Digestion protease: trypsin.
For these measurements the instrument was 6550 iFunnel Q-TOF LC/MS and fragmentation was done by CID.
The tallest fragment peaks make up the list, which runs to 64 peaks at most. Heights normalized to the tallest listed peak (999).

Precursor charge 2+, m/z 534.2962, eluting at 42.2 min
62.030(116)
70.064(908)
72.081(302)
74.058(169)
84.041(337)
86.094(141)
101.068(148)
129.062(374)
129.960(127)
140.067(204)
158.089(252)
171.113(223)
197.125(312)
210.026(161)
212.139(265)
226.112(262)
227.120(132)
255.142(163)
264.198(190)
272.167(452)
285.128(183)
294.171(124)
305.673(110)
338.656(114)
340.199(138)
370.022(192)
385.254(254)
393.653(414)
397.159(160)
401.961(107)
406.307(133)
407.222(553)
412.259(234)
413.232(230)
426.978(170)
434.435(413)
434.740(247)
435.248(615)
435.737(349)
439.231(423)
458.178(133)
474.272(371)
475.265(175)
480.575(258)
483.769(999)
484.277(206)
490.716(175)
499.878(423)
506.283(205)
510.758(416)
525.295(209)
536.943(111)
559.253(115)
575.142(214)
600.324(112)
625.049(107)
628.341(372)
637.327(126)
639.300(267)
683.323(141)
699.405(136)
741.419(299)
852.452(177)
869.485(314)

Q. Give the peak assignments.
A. [(272.17, "y2"), (385.25, "y3"), (628.34, "y5"), (741.42, "y6"), (869.49, "y7"), (435.25, "y7 2+"), (483.77, "y8 2+"), (683.32, "b6"), (158.09, "y1-NH3"), (255.14, "y2-NH3"), (305.67, "y5-H2O 2+"), (852.45, "y7-NH3"), (475.27, "y8-NH3 2+"), (74.06, "a1"), (171.11, "a2"), (525.30, "prec-H2O 2+"), (70.06, "Imm-P"), (86.09, "Imm-L/I")]

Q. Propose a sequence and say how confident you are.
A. TPQLQDIPR
Match confidence: 0.99